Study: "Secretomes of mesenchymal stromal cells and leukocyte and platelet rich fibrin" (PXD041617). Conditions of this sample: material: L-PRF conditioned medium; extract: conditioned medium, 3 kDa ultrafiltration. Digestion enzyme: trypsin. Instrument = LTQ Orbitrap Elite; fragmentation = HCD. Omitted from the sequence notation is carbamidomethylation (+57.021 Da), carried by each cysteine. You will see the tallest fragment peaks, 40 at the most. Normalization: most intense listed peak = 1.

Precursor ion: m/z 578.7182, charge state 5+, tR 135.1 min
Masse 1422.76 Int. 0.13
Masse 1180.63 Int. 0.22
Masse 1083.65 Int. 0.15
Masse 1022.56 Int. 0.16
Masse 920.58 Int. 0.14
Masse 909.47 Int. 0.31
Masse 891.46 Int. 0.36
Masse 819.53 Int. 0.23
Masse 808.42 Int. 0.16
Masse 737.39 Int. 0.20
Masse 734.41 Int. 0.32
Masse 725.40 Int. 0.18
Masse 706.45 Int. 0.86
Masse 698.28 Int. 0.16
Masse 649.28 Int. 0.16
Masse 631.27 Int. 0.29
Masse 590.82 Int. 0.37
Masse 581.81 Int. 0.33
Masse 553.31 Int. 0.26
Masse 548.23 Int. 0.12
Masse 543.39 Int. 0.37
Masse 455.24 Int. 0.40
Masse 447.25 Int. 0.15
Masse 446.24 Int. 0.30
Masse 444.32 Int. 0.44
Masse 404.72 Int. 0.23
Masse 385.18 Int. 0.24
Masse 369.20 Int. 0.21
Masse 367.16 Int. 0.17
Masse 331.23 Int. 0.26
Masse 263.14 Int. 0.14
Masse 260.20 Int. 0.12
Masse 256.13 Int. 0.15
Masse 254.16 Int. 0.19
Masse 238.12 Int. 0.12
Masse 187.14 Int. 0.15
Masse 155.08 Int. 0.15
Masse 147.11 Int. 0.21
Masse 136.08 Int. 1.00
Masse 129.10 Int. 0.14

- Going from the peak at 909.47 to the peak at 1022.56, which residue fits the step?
  Gap: 113.09 | Match: leucine or isoleucine (L/I) | Residue mass: 113.08

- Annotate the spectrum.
  129.10 = y1-H2O, 136.08 = imm. Y, 147.11 = y1, 155.08 = int PG, 238.12 = int PGT-H2O, 254.16 = b2, 256.13 = int PGT, 260.20 = y2, 263.14 = int YV, 331.23 = y3, 369.20 = b7++, 404.72 = b8++, 444.32 = y4, 446.24 = b9-H2O++, 455.24 = b9++, 543.39 = y5, 548.23 = int PGTEY, 553.31 = b11-H2O++, 581.81 = b12-H2O++, 590.82 = b12++, 649.28 = int PGTEYT, 706.45 = y6, 725.40 = y13-H2O++, 734.41 = y13++, 737.39 = b7, 808.42 = b8, 819.53 = y7, 891.46 = b9-H2O, 909.47 = b9, 920.58 = y8, 1022.56 = b10, 1083.65 = y9, 1180.63 = b12, 1422.76 = b14

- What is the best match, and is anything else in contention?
  PRPGVTEATITGLEPGTEYTIYVIALK
Est. probability: 99%
Close rivals: n/a

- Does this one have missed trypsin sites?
  None were missed.

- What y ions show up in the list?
  y1, y2, y3, y4, y5, y6, y7, y8, y9 and y13.

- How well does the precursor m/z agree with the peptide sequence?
  That is an error of +0.4 ppm, since the calculated m/z is 578.7180.